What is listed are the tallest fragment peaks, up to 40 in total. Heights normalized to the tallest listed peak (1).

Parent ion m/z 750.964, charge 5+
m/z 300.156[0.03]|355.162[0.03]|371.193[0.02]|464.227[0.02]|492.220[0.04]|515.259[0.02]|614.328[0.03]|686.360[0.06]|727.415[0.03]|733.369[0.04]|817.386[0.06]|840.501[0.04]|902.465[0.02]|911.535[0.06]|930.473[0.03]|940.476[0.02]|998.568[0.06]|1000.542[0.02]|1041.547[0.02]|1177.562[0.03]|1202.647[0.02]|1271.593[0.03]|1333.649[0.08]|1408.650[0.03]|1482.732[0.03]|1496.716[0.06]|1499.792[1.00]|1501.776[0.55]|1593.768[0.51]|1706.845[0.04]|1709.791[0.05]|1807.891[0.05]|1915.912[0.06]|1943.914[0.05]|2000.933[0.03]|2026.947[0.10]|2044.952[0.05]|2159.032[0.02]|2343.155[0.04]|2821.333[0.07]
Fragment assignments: 1593.768 [y14], 2026.947 [b18-H2O], 1333.649 [y12], 2821.333 [y25], 1496.716 [y13], 1915.912 [a17], 817.386 [b7], 686.360 [y5], 2044.952 [b18], 1943.914 [b17], 1807.891 [y16], 1709.791 [b15], 2343.155 [y21], 492.220 [b4], 1706.845 [y15], 930.473 [b8], 1177.562 [y10], 1408.650 [b12], 355.162 [b3], 1271.593 [b11], 464.227 [a4]
Peptide: PEQHPLDLPEDHPFGPHTLPYGVFGTADEPERR
P(correct): 90%
Next best: n/a
Modified residues: none
Elemental formula: C169H244N46O52
Calculated mass: 3749.7863 Da
Matched intensity: 42%
Cleavages seen: 14 of 32
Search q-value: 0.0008
Protein match: fumarylacetoacetase (SRIMR7_22005, A0ABY3Z4S6)
Protein's organism: Streptomyces rimosus
Measured neutral mass: 3749.784 Da
Residues whose order the peaks leave open: P1-Q3, P5-D7, P9-D11, P13-G15, P16-H17, G22-V23, F24-D28, E29-R33

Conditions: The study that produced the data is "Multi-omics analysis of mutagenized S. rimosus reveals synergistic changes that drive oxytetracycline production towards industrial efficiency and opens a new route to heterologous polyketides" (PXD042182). Sample origin: Streptomyces rimosus subsp. rimosus. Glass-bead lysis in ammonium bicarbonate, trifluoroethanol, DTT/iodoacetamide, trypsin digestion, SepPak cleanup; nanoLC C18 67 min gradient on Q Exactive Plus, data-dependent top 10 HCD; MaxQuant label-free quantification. Recorded for this sample: material: cells. Peptides were generated by digestion with trypsin. Charge deconvolution was applied to those fragments whose charge was readable.